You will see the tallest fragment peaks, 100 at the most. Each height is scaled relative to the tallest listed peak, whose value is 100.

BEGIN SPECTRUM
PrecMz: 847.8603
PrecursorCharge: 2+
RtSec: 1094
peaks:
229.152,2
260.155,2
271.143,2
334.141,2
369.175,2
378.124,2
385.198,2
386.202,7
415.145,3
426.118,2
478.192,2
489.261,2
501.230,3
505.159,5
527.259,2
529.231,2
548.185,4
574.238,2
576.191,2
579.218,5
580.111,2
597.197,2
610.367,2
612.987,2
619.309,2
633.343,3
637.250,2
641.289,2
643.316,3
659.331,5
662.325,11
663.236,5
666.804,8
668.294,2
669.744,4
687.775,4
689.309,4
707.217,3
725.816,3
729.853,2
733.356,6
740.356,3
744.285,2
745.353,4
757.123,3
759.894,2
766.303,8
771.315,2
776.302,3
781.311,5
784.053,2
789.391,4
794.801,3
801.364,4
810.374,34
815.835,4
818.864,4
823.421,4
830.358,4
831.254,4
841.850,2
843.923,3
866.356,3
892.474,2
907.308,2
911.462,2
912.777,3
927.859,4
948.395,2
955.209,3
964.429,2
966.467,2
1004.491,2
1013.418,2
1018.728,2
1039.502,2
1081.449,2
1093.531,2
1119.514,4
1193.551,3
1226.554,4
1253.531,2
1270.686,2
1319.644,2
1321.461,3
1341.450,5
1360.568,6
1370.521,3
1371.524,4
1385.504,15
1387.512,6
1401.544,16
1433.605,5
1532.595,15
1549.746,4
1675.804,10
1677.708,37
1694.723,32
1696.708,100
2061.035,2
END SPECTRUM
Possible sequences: {"MEDEADSEEGLDLKGG": "65%"}
Measured neutral mass: 1693.706 Da
What each peak is:
y(5)+ 489.261
y(10)+ 1004.491
y(11)+ 1119.514
b(4)+ 505.159
b(5)+ 576.191
b(8)+ 907.308
b(12)+ 1321.461
y(8)-NH3++ 386.202

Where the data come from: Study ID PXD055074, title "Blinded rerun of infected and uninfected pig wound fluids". The biological material was derived from Sus scrofa domesticus. Conditions of this sample: material: wound fluid from dressing; time: 24 hours post infection (day 1); extract: endogenous peptides (30 kDa filtrate). The digesting enzyme was trypsin. The peptides were measured on timsTOF HT.